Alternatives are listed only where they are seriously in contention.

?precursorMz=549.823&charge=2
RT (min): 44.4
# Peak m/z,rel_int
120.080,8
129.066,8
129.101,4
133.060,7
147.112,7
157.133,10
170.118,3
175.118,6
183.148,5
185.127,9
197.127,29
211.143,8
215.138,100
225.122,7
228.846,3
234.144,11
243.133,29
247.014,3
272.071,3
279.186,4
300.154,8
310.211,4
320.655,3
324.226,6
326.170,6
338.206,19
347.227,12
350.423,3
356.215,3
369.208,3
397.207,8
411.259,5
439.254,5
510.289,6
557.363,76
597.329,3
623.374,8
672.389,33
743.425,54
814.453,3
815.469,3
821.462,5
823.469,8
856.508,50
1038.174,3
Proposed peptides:
1) EILADPLLSK [almost certain]
Mods: none
Calculated mass: 1097.6332 Da
Share of listed intensity explained: 79%
Protein: Probable ATP-dependent RNA helicase DHX35 homolog (ddx-35, Q9BKQ8)
Position in protein: 182-191
Protein's organism: Caenorhabditis elegans
Neutral mass: 1097.631 Da
Stretches of unproven order: E1-I2, P6-L7
Fragment ions:
  147.11 y1
  234.14 y2
  347.23 y3
  557.36 y5
  279.19 y5^2
  672.39 y6
  743.43 y7
  856.51 y8
  243.13 b2
  356.22 b3
  129.10 y1-H2O
  225.12 b2-H2O
  338.21 b3-H2O
  215.14 a2
  157.13 internal-LA-CO
  183.15 internal-PL-CO
  185.13 internal-LA
  211.14 internal-PL
  300.15 internal-LAD
  324.23 internal-PLL
  326.17 internal-DPL
  397.21 internal-LADP
  411.26 internal-PLLS
  439.25 internal-DPLL

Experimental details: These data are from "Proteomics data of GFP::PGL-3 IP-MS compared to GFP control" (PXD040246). The sample comes from Caenorhabditis elegans. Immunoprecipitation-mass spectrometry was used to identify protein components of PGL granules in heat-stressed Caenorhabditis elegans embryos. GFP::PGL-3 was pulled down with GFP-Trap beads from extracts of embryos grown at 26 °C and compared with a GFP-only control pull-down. Enzyme used for proteolysis: trypsin. MS instrument: Orbitrap Exploris 480 | fragmentation: HCD.